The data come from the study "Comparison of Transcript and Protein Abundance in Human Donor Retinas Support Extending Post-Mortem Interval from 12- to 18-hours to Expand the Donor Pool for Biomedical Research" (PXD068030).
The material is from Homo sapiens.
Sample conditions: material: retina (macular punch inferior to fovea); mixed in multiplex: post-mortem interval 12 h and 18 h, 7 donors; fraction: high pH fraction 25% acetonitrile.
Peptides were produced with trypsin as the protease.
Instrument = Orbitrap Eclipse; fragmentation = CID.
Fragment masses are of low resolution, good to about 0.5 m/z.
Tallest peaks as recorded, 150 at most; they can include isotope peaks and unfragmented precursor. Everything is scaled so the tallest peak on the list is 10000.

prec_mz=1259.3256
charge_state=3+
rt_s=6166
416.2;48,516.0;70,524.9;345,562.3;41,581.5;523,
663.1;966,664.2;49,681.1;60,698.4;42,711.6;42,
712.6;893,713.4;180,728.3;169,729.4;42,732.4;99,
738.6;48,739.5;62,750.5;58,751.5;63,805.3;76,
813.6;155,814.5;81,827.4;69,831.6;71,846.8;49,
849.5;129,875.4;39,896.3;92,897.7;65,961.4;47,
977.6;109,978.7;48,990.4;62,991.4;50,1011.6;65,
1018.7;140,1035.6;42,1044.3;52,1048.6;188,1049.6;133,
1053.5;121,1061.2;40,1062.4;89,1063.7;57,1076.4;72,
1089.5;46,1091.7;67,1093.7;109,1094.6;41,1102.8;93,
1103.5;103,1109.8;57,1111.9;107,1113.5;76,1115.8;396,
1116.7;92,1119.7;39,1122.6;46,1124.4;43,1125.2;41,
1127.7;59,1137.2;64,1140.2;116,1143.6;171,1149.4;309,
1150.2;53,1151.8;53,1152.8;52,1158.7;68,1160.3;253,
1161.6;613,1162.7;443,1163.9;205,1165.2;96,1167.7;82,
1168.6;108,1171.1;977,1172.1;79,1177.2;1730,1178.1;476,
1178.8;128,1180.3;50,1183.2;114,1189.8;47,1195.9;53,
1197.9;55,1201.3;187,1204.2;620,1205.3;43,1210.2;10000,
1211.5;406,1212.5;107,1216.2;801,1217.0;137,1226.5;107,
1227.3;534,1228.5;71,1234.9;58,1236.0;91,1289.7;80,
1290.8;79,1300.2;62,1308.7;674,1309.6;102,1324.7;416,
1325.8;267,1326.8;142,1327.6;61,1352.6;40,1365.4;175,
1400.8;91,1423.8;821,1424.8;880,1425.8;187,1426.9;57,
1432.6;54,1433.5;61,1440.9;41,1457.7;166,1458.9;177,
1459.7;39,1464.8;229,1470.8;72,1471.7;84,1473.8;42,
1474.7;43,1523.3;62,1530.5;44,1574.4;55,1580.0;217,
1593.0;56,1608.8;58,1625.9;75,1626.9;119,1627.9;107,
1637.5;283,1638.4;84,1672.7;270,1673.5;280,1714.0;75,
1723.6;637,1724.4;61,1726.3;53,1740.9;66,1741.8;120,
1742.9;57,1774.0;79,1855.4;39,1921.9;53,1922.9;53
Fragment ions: [(524.9, "b(8)^2+"), (581.5, "b(9)^2+"), (663.1, "b(10)^2+ or b(4)"), (712.6, "b(11)^2+"), (1115.8, "b(19)-H2O^2+"), (1160.3, "b(20)^2+"), (1161.6, "b(9)"), (1162.7, "b(9) isotope"), (1177.2, "y(23)^2+"), (1324.7, "b(10)"), (1325.8, "b(10) isotope"), (1423.8, "b(11)"), (1424.8, "b(11) isotope"), (1672.7, "b(30)^2+")]
Interpretation: [+304.2071]-GSITSVQAIYVPADDLTDPAPATTFAHLDATTVL (confidence 90%)
Modifications: a TMTpro tag on the N-terminus
Elemental formula: C163[13C]7H268N38[15N]2O56
Calculated monoisotopic mass: 3774.9528 Da
Precursor mass error: +0.6 ppm
Intensity explained: 25%
Bonds covered: 6 of 33
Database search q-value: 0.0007
Source protein: ATP synthase F(1) complex subunit beta, mitochondrial (ATP5F1B, P06576)
Residues: 352-385